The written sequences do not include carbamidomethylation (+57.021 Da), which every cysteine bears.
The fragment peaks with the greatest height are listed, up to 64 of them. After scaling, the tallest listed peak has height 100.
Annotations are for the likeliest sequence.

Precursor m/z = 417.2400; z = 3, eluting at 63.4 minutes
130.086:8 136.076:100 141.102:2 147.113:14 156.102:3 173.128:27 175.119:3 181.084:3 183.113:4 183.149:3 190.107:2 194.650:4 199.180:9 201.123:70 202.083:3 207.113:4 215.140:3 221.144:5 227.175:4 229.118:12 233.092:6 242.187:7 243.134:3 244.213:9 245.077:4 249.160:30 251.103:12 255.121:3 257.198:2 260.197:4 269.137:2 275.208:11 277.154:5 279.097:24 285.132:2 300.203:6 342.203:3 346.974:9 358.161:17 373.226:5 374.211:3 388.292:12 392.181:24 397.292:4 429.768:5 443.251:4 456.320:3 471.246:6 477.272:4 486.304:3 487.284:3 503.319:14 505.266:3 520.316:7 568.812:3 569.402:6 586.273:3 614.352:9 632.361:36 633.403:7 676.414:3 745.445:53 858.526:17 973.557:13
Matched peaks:
ion	m/z
y1 +K	147.113
y2 +K	275.208
y3 +L	388.292
y3++	194.650
y4 +D	503.319
y5 +E	632.361
y6 +I	745.445
y6++	373.226
y7 +I	858.526
y7++	429.768
y8 +D	973.557
y8++	487.284
y9++ +Y	568.812
b2 +IY	277.154
b3 +D	392.181
b4 +I	505.266
y1-NH3	130.086
y2-H2O	257.198
y5-H2O	614.352
a2	249.160
a4	477.272
internal II-CO	199.180
internal DI-CO	201.123
internal IE-CO	215.140
internal II	227.175
internal DI	229.118
internal LK	242.187
internal IE	243.134
internal ED	245.077
internal YD-CO	251.103
internal YD	279.097
internal DII	342.203
internal IED	358.161
internal DIIE	471.246
Imm-Y	136.076
ID: IYDIIEDLKK
Match probability: 0.99
Theoretical neutral mass: 1248.6966 Da
Cleavages seen: 9 of 9
Taxon: Entamoeba histolytica
Neutral mass: 1248.698 Da
Order taken from the database: none

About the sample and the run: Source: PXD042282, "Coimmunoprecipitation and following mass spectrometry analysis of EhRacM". Taxonomy: Entamoeba histolytica HM-1:IMSS. Conditions of this sample: strain: HM-1:IMSS; material: trophozoites; genotype: HA-EhRacM overexpression; treatment: DSP crosslinking; medium: BIS medium; extract: anti-HA co-immunoprecipitation eluate. Protein cleavage by trypsin. These spectra were measured on Orbitrap Fusion Lumos.